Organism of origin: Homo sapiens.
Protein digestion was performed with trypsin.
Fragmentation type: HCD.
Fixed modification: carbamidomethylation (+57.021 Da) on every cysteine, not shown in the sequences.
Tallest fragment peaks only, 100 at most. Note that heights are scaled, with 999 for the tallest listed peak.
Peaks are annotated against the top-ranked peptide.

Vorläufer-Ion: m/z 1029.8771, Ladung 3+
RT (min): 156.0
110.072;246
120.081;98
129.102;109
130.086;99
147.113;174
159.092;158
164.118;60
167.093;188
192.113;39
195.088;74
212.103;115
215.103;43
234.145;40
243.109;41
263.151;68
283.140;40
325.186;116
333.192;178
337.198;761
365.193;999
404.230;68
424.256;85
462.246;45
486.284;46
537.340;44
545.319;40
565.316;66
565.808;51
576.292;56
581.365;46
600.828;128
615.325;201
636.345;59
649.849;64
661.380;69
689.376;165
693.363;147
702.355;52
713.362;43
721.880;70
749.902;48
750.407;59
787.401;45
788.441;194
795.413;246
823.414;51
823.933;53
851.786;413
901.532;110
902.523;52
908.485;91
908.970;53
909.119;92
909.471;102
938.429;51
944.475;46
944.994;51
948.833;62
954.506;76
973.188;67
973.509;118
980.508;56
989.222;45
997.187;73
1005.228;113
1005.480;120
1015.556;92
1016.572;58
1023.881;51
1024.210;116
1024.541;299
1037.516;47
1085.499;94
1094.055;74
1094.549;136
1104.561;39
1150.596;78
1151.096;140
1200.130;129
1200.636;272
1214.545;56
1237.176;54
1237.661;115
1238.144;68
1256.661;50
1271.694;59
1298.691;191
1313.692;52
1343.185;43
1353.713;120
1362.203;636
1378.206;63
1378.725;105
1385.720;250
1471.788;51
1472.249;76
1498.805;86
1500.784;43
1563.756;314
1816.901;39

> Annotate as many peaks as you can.
- imm H, 110.072
- imm F, 120.081
- y1-H2O, 129.102
- y1-NH3, 130.086
- y1, 147.113
- imm W, 159.092
- internal-GH-CO, 167.093
- internal-GH, 195.088
- internal-PN, 212.103
- internal-AGN, 243.109
- internal-PNA, 283.140
- internal-PNI, 325.186
- y2, 333.192
- a4, 337.198
- b4, 365.193
- y3, 404.230
- internal-PNIV, 424.256
- b5, 462.246
- y8++, 486.284
- internal-PNIVI, 537.340
- b11++, 565.316
- b6, 576.292
- b12++, 600.828
- y5, 615.325
- b13++, 636.345
- y11++, 649.849
- a7, 661.380
- b7, 689.376
- y12++, 693.363
- y6, 702.355
- b15-NH3++, 713.362
- b15++, 721.880
- y13++, 749.902
- y13++ 13C, 750.407
- b8, 788.441
- b16++, 795.413
- b9, 901.532
- y16++, 908.970
- y16++ 13C, 909.471
- y17++, 944.475
- y8-NH3, 954.506
- b10, 1015.556
- parent-H2O+++, 1023.881
- parent-NH3+++, 1024.210
- parent-NH3+++ 13C, 1024.541
- y20++, 1094.055
- y20++ 13C, 1094.549
- y21++, 1150.596
- y21++ 13C, 1151.096
- y22++, 1200.130
- b12, 1200.636
- y23++, 1256.661
- b13, 1271.694
- y11, 1298.691
- y24++, 1313.692
- y25-NH3++, 1353.713
- y25++, 1362.203
- b27++, 1378.206
- y12, 1385.720
- y13, 1498.805
- y16, 1816.901

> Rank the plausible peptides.
VAGHPNIVINNAAGNFISPTERLSPNAWK
P(correct): 99%
Also possible: n/a

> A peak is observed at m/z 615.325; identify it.
The m/z 615.325 peak is y5, meaning the last 5 residues (PNAWK), charge 1+.

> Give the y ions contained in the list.
y1, y2, y3, y5, y6, y8, y11, y12, y13, y16, y17, y20, y21, y22, y23, y24 and y25.

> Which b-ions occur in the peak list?
b4, b5, b6, b7, b8, b9, b10, b11, b12, b13, b15, b16 and b27.